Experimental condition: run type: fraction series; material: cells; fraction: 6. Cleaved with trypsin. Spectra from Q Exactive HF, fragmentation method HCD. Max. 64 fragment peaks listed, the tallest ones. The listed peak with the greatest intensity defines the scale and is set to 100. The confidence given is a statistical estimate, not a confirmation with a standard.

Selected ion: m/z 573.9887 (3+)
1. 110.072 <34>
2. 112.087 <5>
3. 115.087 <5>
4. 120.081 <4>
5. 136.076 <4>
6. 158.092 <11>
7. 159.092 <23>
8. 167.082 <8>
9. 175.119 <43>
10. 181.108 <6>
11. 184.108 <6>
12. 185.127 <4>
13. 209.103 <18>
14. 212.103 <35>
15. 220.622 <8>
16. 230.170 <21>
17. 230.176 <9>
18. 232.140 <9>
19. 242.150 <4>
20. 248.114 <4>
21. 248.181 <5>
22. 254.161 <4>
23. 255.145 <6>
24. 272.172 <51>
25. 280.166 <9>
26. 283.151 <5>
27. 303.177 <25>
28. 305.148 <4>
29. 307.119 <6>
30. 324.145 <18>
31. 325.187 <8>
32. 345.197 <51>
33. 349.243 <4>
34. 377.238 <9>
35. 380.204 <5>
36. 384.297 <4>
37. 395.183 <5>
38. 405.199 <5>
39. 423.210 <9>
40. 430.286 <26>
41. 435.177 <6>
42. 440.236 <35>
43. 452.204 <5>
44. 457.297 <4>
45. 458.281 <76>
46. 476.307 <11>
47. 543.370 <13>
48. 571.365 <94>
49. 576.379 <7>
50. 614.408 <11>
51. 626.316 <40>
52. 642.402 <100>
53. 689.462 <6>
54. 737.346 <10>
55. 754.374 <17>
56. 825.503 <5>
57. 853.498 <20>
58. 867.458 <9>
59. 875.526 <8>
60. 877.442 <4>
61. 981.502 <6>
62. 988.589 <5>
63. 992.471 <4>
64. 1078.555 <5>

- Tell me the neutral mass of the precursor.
  Using (m/z − 1.00728) × 3, the mass is 1718.944 Da.

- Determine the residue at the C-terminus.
  That is arginine (R).

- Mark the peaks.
  b4 (642.402), b3 (571.365), b2 (458.281), b1 (345.197), y1 (175.119), y5 (626.316), internal-PN (212.103), y4 (440.236), imm. H (110.072), a2 (430.286), y3 (303.177), imm. W (159.092), whole tag (230.170), b6 (853.498), internal-WH (324.145), internal-HA (209.103), y6 (754.374), a3 (543.370), y1-NH3 (158.092), a4 (614.408), y6-NH3 (737.346), y2 (232.140), y7 (867.458), y4-NH3 (423.210), y4^2+ (220.622), internal-PNL (325.187), y8 (981.502), internal-PN-CO (184.108), internal-HA-CO (181.108), internal-WHA (395.183), imm. R-NH3 (112.087), a6 (825.503), internal-QWH (452.204), y9 (1078.555), y5-NH3^2+ (305.148), internal-LA (185.127), internal-LQ (242.150)

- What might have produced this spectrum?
  (tmt)-DILAPNLQWHAGR
Estimated probability: 99%
Close rivals: nothing close

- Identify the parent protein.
  Dynein axonemal assembly factor 5 (DNAAF5, Q86Y56), residues 656 to 668.

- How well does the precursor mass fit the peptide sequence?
  We calculate m/z 573.9879, so the error is +1.4 ppm.

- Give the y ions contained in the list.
  y1, y2, y3, y4, y5, y6, y7, y8 and y9.

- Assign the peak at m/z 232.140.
  The m/z 232.140 peak is y2, meaning the last 2 residues (GR), charge 1+.